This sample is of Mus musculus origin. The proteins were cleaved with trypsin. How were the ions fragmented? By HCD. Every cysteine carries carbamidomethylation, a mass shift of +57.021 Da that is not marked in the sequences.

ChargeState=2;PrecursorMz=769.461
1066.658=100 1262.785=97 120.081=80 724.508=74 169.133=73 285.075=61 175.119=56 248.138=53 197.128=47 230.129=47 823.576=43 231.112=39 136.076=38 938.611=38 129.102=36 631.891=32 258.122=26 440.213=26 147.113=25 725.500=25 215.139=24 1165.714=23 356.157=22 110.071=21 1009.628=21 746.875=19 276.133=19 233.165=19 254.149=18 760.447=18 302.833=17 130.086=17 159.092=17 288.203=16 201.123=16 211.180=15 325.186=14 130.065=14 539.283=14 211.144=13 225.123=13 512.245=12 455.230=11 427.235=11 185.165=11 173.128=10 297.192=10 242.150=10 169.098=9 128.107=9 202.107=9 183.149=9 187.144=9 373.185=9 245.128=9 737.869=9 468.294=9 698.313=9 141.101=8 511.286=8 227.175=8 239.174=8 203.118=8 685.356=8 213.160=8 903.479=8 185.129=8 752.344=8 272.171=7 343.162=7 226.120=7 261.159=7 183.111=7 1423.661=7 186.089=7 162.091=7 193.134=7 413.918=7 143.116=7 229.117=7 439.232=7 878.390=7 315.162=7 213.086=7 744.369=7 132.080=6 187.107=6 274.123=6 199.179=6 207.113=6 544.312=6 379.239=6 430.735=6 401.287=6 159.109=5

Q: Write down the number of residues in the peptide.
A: Its length is 14 residues.

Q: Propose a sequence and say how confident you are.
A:
#1 QFPVGADVPLLILR | near certain

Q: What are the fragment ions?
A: y10 (1066.658), y12 (1262.785), imm(F) (120.081), y6 (724.508), internal PV-CO (169.133), y1 (175.119), a2 (248.138), internal PV (197.128), y7 (823.576), y8 (938.611), y12++ (631.891), b2-H2O (258.122), internal PVGAD (440.213), y11 (1165.714), b3-NH3 (356.157), y9 (1009.628), b2 (276.133), internal PVG (254.149), p-H2O++ (760.447), y2 (288.203), internal PVGA (325.186), internal PVGADV (539.283), internal PL (211.144), b5-NH3 (512.245), b4-NH3 (455.230), internal PL-CO (183.149), b3 (373.185), internal FP (245.128), b7-NH3 (698.313), internal LL (227.175), internal VGAD (343.162), internal LL-CO (199.179), y3 (401.287)

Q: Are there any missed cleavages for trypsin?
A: No, none.

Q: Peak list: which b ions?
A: b2 and b3.

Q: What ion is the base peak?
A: m/z 1066.658: y10, the last 10 residues (GADVPLLILR), charge 1+.